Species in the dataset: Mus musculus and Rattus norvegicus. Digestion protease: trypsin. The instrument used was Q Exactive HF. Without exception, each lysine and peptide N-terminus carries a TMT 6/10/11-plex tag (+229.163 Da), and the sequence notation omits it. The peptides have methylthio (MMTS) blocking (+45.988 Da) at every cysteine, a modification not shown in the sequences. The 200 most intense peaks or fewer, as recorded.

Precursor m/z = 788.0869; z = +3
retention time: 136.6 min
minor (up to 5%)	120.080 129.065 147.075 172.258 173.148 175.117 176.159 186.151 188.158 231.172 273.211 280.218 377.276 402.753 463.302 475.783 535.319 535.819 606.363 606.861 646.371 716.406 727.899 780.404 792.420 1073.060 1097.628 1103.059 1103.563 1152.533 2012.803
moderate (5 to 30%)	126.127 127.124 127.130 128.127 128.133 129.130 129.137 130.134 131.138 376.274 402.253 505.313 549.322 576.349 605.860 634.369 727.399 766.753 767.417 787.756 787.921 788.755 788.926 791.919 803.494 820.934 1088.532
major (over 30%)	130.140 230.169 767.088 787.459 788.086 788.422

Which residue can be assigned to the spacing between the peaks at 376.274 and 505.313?
Gap: 129.039 | Match: glutamate (E) | Residue mass: 129.043

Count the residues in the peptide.
Residues: 15.

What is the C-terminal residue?
Lysine, K.

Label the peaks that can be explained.
mz,ion
120.080,imm(F)
126.127,reporter ion
127.124,reporter ion
127.130,reporter ion
128.127,reporter ion
128.133,reporter ion
129.130,reporter ion
129.137,reporter ion
130.134,reporter ion
130.140,reporter ion
131.138,reporter ion
230.169,intact tag
231.172,intact tag+i
376.274,y1
377.276,y1+i
402.253,b3^2
402.753,b3^2+i
475.783,b4^2
505.313,y2
549.322,b5^2
576.349,y3
605.860,b6^2
606.363,b6^2+i
606.861,b6^2+2i
634.369,b7^2
716.406,y5-CH4SO
727.399,b9^2
727.899,b9^2+i
766.753,p-CH4SO^3
767.088,p-CH4SO^3+i
767.417,p-CH4SO^3+2i
780.404,y5
788.086,p^3
788.422,p^3+i
788.755,p^3+2i
791.919,b10^2
792.420,b10^2+i
803.494,b3
1088.532,y9-CH4SO
1097.628,b5
1152.533,y9

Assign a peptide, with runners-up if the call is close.
KTDFFIGGEEGM[+15.9949]AEK 0.99

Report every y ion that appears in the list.
y1, y2, y3, y5 and y9.

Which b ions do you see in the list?
b3, b4, b5, b6, b7, b9 and b10.

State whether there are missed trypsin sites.
Yes: after K1 (1 in all).

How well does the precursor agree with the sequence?
With a calculated m/z of 788.0904, the error comes to -4.5 ppm.